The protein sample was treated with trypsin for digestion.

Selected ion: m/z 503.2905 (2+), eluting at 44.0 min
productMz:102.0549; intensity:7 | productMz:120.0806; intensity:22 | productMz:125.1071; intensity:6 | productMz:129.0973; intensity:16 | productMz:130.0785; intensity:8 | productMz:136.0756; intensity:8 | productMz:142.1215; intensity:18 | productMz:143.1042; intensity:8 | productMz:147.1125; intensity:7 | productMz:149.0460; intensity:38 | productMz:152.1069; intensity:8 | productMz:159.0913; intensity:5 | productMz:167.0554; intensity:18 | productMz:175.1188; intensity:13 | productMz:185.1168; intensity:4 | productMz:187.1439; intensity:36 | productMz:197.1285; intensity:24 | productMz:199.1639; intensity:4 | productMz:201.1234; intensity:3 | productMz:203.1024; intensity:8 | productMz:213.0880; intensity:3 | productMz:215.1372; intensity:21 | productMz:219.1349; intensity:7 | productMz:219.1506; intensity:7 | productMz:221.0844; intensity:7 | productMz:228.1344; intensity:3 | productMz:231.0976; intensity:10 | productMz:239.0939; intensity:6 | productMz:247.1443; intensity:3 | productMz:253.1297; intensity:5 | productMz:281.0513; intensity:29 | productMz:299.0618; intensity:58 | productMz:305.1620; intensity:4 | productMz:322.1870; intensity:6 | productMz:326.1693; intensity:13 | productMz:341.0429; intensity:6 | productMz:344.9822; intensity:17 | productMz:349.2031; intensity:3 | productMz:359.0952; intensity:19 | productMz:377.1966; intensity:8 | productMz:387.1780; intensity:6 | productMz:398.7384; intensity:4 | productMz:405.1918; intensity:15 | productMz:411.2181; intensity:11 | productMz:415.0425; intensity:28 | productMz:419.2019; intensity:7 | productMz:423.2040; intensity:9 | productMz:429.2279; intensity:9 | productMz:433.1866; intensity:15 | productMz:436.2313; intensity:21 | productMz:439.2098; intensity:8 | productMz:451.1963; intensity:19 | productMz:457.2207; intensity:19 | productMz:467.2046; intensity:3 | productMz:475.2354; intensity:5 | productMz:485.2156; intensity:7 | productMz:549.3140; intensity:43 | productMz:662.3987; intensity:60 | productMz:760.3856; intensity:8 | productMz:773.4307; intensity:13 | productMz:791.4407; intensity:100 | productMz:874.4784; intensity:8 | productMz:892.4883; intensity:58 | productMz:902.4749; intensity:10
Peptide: LTEILNFR
Chance of being right: 50%
Competing matches: LTELLNFR, probability 50%
These differ only by I and L, which have the same mass.
Measured neutral mass: 1004.566 Da
Peak assignments, taking the likeliest candidate:
102.05 immonium E
120.08 immonium F
175.12 y1
187.14 a2
197.13 b2-H2O
203.10 internal TE-CO
213.09 internal TE-H2O
215.14 b2
228.13 internal LN
231.10 internal TE
305.16 y2-NH3
322.19 y2
326.17 b3-H2O
419.20 y3-NH3
436.23 y3
549.31 y4
662.40 y5
773.43 y6-H2O
791.44 y6
874.48 y7-H2O
892.49 y7